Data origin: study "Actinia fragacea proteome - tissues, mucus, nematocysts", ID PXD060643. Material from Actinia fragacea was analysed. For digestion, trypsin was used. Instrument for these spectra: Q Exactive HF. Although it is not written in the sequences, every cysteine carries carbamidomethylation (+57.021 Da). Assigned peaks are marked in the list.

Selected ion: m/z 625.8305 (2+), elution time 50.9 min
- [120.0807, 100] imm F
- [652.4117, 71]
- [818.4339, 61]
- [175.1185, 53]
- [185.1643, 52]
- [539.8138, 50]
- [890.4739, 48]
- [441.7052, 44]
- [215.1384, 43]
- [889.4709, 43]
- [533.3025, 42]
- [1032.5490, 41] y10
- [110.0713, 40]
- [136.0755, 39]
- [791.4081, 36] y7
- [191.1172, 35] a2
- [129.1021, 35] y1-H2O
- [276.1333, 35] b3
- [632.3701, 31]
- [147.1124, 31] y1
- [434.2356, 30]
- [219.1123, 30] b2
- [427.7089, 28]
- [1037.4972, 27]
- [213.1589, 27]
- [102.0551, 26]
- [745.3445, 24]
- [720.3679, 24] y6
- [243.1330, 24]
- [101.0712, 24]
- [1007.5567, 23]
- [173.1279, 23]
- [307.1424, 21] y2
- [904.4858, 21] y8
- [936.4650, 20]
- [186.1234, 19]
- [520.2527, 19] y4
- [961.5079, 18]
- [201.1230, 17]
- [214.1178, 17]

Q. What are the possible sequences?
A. FAGALASLNVCK
Posterior probability: 99%
Runners-up: n/a
Likely interfering peptide: VSQTGAALNAAAGEVVTASR/3 at m/z 625.00, with y1 175.1185, y4 434.2356, y5 533.3025, y6 632.3701, y8 818.4339, y9 889.4709